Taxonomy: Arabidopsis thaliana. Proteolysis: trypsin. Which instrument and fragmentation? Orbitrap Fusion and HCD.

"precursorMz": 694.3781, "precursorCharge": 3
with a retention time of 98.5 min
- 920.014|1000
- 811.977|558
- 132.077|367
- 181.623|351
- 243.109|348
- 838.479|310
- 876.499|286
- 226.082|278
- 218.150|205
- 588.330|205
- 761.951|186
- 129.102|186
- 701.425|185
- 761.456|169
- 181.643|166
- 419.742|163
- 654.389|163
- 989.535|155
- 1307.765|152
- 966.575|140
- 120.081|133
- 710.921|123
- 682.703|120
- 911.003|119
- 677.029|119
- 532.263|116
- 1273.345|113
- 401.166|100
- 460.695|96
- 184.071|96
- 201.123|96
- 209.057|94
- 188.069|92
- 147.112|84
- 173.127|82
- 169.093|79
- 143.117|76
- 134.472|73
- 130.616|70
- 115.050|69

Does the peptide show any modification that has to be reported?
None.

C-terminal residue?
K = lysine.

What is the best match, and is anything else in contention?
  NQSETTLLDLKHLLQEAK | secure, 99%

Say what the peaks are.
129.10 [y1-H2O], 147.11 [y1], 201.12 [y2-NH3], 218.15 [y2], 226.08 [b2-NH3], 243.11 [b2], 419.74 [y7 2+], 588.33 [y5], 654.39 [y11 2+], 701.43 [y6], 710.92 [y12 2+], 761.46 [y13 2+], 761.95 [y13 2+ isotope], 811.98 [y14 2+], 838.48 [y7], 876.50 [y15 2+], 911.00 [y16-H2O 2+], 920.01 [y16 2+], 966.58 [y8], 1307.77 [y11]

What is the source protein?
DEAD-box ATP-dependent RNA helicase 35 (RH35, Q9LU46), residues 504 to 521 (shared; other genes: 4).

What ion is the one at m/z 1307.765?
mz=1307.765; ion=y11; description=the last 11 residues (LDLKHLLQEAK), charge 1+